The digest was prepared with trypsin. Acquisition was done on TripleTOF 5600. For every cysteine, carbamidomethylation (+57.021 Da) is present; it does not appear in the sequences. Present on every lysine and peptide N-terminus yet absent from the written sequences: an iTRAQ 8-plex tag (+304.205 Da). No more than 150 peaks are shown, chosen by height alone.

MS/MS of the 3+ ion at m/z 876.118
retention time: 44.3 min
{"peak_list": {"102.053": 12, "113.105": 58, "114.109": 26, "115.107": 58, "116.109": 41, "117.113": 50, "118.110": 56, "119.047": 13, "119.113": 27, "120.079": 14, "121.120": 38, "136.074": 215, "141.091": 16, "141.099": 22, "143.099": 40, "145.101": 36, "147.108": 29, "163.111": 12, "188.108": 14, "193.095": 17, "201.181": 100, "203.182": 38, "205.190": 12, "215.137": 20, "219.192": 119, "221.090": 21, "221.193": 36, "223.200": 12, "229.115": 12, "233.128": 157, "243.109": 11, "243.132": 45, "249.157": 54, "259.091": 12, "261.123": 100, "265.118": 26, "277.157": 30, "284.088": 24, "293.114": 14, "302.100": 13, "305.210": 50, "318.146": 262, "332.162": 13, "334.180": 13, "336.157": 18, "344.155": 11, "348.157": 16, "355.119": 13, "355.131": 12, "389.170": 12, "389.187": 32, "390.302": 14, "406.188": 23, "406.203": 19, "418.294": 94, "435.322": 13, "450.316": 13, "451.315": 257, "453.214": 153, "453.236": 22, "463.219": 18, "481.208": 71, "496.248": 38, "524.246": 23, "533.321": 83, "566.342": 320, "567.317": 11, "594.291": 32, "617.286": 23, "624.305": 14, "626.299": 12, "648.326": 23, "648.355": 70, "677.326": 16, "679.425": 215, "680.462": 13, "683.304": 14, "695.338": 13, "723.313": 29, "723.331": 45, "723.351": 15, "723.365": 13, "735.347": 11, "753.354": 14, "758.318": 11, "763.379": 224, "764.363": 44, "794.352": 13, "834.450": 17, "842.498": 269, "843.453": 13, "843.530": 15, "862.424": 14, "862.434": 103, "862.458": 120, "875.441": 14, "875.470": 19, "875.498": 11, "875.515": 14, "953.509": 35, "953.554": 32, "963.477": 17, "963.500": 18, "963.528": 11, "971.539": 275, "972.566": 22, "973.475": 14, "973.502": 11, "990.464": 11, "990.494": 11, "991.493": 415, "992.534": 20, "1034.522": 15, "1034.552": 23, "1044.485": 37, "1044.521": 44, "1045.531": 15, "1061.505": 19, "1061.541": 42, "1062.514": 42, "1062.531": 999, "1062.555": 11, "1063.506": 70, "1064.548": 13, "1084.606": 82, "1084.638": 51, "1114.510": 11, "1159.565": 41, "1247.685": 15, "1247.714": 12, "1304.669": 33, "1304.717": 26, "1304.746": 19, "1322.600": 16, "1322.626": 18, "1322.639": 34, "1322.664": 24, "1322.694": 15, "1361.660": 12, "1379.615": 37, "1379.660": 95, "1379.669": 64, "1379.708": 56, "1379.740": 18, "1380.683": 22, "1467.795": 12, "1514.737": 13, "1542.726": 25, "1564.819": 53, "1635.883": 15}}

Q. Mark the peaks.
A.
- 451.315: y1
- 566.342: y2
- 679.425: y3
- 842.498: y4
- 971.539: y5
- 1084.606: y6
- 1247.685: y7
- 1304.717: y8
- 1467.795: y9
- 1564.819: y10
- 1635.883: y11
- 418.294: b1
- 533.321: b2
- 648.355: b3
- 763.379: b4
- 862.458: b5
- 991.493: b6
- 1062.531: b7
- 1159.565: b8
- 1322.639: b9
- 1379.660: b10
- 1542.726: b11
- 953.509: y5-H2O
- 973.475: b6-H2O
- 1044.521: b7-H2O
- 1361.660: b10-H2O
- 390.302: a1
- 834.450: a5
- 963.500: a6
- 1514.737: a11
- 215.137: int. IE-CO
- 221.090: int. YG
- 233.128: int. PY-CO
- 243.132: int. IE
- 261.123: int. PY
- 265.118: int. EY-CO
- 293.114: int. EY
- 318.146: int. PYG
- 332.162: int. APY
- 463.219: int. GYIE
- 481.208: int. PYGY
- 594.291: int. PYGYI
- 723.331: int. PYGYIE
- 102.053: imm(E)
- 136.074: imm(Y)
- 113.105: tag reporter
- 114.109: tag reporter
- 115.107: tag reporter
- 116.109: tag reporter
- 117.113: tag reporter
- 118.110: tag reporter
- 119.113: tag reporter
- 121.120: tag reporter
- 1045.531: b7-H2O 13C

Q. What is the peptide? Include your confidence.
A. IN(deam)N(deam)DVEAPYGYIEYLDK - secure

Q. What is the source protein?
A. Bet v I/Major latex protein domain-containing protein (Ahy_B08g090263, A0A444XZU4), residues 139 to 155 (shared; other genes: 1).

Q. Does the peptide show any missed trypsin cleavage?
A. Zero.

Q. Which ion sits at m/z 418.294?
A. For m/z 418.294, the assignment is b1: the first residue (I), charge 1+.

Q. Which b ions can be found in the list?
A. b1, b2, b3, b4, b5, b6, b7, b8, b9, b10 and b11.